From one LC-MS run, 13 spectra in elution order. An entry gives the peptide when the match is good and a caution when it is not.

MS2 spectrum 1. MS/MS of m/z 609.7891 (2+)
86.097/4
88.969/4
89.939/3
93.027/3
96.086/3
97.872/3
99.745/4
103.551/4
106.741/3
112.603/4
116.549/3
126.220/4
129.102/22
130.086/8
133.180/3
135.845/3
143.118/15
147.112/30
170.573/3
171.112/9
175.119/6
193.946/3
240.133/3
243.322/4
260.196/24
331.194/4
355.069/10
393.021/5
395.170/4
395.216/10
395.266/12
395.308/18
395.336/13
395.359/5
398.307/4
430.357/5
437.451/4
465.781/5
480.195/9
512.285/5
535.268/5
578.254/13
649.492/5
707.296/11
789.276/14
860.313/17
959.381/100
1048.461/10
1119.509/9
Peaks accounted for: 147.112 (y1), 260.196 (y2), 512.285 (y4), 1048.461 (y9), 1119.509 (y10), 171.112 (b2), 578.254 (b6), 707.296 (b7), 959.381 (b9), 480.195 (b9^2), 129.102 (y1-H2O), 130.086 (y1-NH3), 143.118 (a2), 86.097 (immonium L/I)
Best match: VAAQADEHDIK with a sodium ion in place of a proton (+21.982 Da); the site is not settled - 90%
Source protein: Tubulin-specific chaperone A (A0A3Q0KCZ4)
Observed mass: 1217.564 Da

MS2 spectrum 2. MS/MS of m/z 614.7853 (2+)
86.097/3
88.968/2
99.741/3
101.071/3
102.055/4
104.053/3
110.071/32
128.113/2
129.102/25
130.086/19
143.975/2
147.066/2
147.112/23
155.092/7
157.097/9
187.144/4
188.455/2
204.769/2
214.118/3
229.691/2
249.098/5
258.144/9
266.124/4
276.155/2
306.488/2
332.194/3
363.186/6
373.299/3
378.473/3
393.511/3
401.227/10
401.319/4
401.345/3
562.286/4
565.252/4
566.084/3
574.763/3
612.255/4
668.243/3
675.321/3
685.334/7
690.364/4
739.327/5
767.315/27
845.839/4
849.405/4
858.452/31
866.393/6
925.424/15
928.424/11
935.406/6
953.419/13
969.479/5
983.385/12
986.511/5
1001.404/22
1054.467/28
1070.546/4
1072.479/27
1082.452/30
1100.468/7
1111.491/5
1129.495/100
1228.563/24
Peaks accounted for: 147.112 (y1), 276.155 (y2), 363.186 (y3), 690.364 (y6), 928.424 (y8), 1072.479 (y10), 1129.495 (y11), 565.252 (y11^2), 157.097 (b2), 214.118 (b3), 767.315 (b8), 866.393 (b9), 953.419 (b10), 1082.452 (b11), 130.086 (y1-NH3), 258.144 (y2-H2O), 1054.467 (y10-H2O), 1111.491 (y11-H2O), 935.406 (b10-H2O), 129.102 (a2), 739.327 (a8), 925.424 (a10), 1228.563 (precursor), 102.055 (immonium E)
Best match: VGGSSEVEVSEK plus a sodium ion in place of a proton (+21.982 Da), site not determined - 90%
Source protein: Heat shock protein HSP60, putative (A0A3Q0KC41)
Observed mass: 1227.556 Da

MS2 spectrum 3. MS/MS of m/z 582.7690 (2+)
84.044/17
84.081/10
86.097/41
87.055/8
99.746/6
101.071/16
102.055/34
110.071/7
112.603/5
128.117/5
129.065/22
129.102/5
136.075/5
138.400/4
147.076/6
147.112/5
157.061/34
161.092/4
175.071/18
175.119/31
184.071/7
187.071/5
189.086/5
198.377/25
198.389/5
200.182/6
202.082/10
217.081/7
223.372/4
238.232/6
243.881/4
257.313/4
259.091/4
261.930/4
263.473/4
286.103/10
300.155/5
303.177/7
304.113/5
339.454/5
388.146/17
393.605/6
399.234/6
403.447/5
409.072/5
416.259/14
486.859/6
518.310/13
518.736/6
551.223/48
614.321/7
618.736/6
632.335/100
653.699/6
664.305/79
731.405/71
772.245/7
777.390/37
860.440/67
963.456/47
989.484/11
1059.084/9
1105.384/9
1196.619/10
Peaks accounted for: 175.119 (y1), 551.223 (y4), 664.305 (y5), 777.390 (y6), 963.456 (y8), 202.082 (b2), 388.146 (b4), 184.071 (b2-H2O), 87.055 (a1), 300.155 (GEI internal), 84.044 (immonium E-H2O), 86.097 (immonium L/I), 102.055 (immonium E)
Best match: [Carbamidomethyl]-GSGEIISC[Carbamidomethyl]ER - 70%
Observed mass: 1163.523 Da

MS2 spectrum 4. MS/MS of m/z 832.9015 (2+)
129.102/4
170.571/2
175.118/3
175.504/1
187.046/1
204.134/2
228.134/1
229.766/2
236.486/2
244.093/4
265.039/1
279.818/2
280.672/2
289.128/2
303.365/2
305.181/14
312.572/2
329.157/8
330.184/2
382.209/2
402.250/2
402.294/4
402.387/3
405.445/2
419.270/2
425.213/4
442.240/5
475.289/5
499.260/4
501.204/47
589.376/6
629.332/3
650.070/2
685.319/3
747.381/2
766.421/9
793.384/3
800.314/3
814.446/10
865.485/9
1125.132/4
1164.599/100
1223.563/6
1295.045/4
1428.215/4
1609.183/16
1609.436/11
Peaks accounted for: 175.118 (y1), 442.240 (y4), 499.260 (y5), 766.421 (y8), 865.485 (y9), 1164.599 (y12), 329.157 (b3), 501.204 (b5), 800.314 (b8), 1223.563 (b13), 425.213 (y4-NH3)
Best match: GDRGDP[Oxidation]GEVGPLGPP[Oxidation]GR - 35%
Observed mass: 1663.788 Da

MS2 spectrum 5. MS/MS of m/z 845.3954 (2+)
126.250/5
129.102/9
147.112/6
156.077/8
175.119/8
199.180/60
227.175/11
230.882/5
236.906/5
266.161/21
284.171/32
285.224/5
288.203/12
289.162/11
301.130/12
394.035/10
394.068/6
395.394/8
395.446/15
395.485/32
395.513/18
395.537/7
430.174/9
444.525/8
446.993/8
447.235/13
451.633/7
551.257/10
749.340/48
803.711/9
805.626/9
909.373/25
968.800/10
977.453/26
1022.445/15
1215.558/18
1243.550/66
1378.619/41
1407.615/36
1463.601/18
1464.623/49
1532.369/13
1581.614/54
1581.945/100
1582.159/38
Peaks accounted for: 147.112 (y1), 284.171 (y2), 447.235 (y3), 1463.601 (y12), 227.175 (b2), 749.340 (b7), 977.453 (b9), 1243.550 (b11), 129.102 (y1-H2O), 266.161 (y2-H2O), 199.180 (a2), 1215.558 (a11), 430.174 (HEY internal)
Best match: LIGQAEDVEHEYHK with a sodium ion in place of a proton (+21.982 Da) (unlocalised) - 40%
Observed mass: 1688.776 Da

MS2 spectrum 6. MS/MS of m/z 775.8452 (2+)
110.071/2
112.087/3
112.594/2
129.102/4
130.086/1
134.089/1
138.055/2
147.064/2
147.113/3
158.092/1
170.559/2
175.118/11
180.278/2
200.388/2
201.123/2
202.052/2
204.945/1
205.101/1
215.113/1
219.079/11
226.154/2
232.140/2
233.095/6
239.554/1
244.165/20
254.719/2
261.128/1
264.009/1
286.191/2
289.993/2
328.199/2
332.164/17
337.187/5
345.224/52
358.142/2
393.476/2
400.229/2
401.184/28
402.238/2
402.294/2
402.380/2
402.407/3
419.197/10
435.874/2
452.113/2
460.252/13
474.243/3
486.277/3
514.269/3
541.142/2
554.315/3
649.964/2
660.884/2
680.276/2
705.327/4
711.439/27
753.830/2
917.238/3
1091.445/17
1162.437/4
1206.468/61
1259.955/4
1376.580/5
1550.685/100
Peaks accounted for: 175.118 (y1), 232.140 (y2), 345.224 (y3), 460.252 (y4), 233.095 (b2), 332.164 (b3), 1091.445 (b9), 1206.468 (b10), 1376.580 (b12), 158.092 (y1-NH3), 215.113 (y2-NH3), 328.199 (y3-NH3), 680.276 (b12-NH3^2), 205.101 (a2), 1550.685 (precursor), 110.071 (immonium H), 112.087 (immonium R-NH3)
Best match: TMVIHENEDDLGR with a sodium ion in place of a proton (+21.982 Da) (unlocalised) - 90%
Observed mass: 1549.676 Da

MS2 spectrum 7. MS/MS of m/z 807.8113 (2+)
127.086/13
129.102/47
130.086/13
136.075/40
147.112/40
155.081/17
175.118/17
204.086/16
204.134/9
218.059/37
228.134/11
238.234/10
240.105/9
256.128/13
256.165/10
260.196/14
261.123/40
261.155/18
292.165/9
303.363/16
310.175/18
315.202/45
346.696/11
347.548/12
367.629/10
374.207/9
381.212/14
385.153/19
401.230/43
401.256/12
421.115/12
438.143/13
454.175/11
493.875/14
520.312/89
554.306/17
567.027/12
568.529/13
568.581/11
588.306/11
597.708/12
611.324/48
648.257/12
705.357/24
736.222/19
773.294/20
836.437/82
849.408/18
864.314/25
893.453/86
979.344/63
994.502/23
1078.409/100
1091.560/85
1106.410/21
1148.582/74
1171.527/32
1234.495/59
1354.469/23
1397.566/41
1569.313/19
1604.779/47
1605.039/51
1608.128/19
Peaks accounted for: 147.112 (y1), 204.134 (y2), 261.155 (y3), 864.314 (y7), 979.344 (y8), 1078.409 (y9), 1234.495 (y11), 1397.566 (y12), 218.059 (b2), 438.143 (b4), 1354.469 (b11), 129.102 (y1-H2O), 130.086 (y1-NH3), 256.165 (GVV internal), 136.075 (immonium Y)
Best match: GC[Carbamidomethyl]YGVVDYEC[Carbamidomethyl]EGGK plus a sodium ion in place of a proton (+21.982 Da), site not determined - 90%
Source protein: Cofilin (G4LZY0)
Observed mass: 1613.608 Da

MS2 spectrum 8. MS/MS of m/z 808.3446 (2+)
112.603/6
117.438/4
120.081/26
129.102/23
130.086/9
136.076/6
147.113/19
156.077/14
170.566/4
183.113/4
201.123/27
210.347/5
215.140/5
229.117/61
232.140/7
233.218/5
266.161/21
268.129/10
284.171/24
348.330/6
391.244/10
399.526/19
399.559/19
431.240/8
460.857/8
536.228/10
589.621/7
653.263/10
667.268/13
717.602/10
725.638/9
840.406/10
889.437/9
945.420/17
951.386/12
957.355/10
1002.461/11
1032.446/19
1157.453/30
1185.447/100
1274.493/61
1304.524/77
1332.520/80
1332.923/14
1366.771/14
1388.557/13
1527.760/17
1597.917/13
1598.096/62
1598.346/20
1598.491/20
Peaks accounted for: 147.113 (y1), 284.171 (y2), 431.240 (y3), 1274.493 (y11), 229.117 (b2), 667.268 (b6), 1185.447 (b11), 1332.520 (b12), 129.102 (y1-H2O), 130.086 (y1-NH3), 266.161 (y2-H2O), 201.123 (a2), 1157.453 (a11), 1304.524 (a12), 120.081 (immonium F)
Best match: VEIGMDC[Carbamidomethyl]AASEFHK, carrying a sodium ion in place of a proton (+21.982 Da) at an undetermined site - 40%
Observed mass: 1614.675 Da

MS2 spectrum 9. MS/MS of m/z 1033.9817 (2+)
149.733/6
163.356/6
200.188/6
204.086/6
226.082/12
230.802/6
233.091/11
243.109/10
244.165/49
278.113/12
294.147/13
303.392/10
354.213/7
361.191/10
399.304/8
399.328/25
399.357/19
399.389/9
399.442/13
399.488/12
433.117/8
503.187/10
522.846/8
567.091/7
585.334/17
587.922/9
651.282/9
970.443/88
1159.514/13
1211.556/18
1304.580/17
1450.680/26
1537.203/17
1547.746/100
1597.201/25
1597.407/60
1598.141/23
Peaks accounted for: 244.165 (y2), 585.334 (y5), 1211.556 (y10), 1450.680 (y13), 1547.746 (y14), 278.113 (b2), 354.213 (y3-H2O), 503.187 (b4-NH3)
Best match: YNQNPPAASNYFN[Deamidated]NVQPK - 65% / YNQNPPAASN[Deamidated]YFNNVQPK - 20%
Observed mass: 2065.949 Da

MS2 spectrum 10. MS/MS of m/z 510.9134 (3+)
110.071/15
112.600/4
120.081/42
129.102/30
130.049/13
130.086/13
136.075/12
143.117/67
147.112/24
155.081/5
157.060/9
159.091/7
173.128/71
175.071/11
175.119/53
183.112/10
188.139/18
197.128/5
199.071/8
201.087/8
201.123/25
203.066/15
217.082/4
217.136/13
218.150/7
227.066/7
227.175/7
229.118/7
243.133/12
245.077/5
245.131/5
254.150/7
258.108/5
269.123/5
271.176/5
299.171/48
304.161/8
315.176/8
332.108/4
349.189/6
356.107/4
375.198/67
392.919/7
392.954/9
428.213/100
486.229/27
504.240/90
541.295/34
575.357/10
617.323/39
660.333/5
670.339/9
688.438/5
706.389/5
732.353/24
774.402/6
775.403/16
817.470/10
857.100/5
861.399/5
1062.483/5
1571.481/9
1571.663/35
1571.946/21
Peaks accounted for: 175.119 (y1), 304.161 (y2), 375.198 (y3), 504.240 (y4), 617.323 (y5), 732.353 (y6), 861.399 (y7), 299.171 (b2), 428.213 (b3), 541.295 (b4), 670.339 (b5), 486.229 (y4-H2O), 143.117 (a1), 271.176 (a2), 201.087 (EA internal), 201.123 (DL-CO internal), 217.082 (ED-CO internal), 227.066 (ED-H2O internal), 229.118 (DL internal), 243.133 (EL internal), 245.077 (ED internal), 258.108 (QE internal)
Best match: [Carbamidomethyl]-IQELEEDLEAER - 75%
Observed mass: 1529.718 Da

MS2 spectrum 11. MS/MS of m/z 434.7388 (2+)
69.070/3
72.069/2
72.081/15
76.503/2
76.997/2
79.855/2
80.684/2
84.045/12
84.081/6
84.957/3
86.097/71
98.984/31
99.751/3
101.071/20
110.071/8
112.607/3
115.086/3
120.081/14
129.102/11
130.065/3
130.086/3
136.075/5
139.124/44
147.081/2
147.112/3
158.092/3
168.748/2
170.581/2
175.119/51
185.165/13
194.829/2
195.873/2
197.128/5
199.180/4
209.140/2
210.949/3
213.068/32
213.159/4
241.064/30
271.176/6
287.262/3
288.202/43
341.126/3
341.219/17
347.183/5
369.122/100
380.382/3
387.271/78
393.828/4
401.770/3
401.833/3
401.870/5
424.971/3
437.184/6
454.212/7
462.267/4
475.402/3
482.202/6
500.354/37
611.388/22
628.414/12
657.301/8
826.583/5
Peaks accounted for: 175.119 (y1), 288.202 (y2), 387.271 (y3), 500.354 (y4), 628.414 (y5), 241.064 (b2), 369.122 (b3), 482.202 (b4), 158.092 (y1-NH3), 271.176 (y2-NH3), 611.388 (y5-NH3), 213.068 (a2), 341.126 (a3), 454.212 (a4), 185.165 (IV-CO internal), 213.159 (IV internal), 341.219 (QIV internal), 72.081 (immonium V), 84.045 (immonium Q-NH3), 86.097 (immonium L/I), 101.071 (immonium Q)
Best match: C[Pyro-carbamidomethyl]PQIVIR - 75%
Observed mass: 867.463 Da

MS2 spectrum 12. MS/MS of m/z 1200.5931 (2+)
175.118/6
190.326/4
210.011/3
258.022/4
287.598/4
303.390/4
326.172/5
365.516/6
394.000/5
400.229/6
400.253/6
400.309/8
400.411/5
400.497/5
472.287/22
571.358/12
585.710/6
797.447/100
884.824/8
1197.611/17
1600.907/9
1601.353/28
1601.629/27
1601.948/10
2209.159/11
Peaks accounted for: 175.118 (y1), 472.287 (y4), 571.358 (y5), 797.447 (y7), 1197.611 (y11), 326.172 (PEV internal)
Best match: LTLDSTN[Deamidated]SQIEGIDDPEVPTVR - 40% / LTLDSTNSQ[Deamidated]IEGIDDPEVPTVR - 10% / LTLDSTNSQIEGIDDPEVPTVR at M+1 - 10%
Observed mass: 2399.172 Da

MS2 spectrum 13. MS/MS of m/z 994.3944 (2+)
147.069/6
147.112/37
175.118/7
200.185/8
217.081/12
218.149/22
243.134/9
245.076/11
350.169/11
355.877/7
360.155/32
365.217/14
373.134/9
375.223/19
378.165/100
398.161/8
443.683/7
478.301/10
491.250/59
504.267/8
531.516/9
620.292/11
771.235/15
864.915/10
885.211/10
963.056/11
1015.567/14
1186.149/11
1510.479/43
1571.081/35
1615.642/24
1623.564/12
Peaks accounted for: 147.112 (y1), 218.149 (y2), 365.217 (y3), 478.301 (y4), 1615.642 (y13), 245.076 (b2), 373.134 (b3), 1510.479 (b12), 1623.564 (b13), 217.081 (a2)
Best match: DEQPYC[Carbamidomethyl]ADC[Carbamidomethyl]YGELFAK with a sodium ion in place of a proton (+21.982 Da); the site is not settled - 40%
Observed mass: 1986.774 Da

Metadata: Sample origin: Schistosoma mansoni. enzyme=trypsin. Analysis was carried out on Q Exactive HF.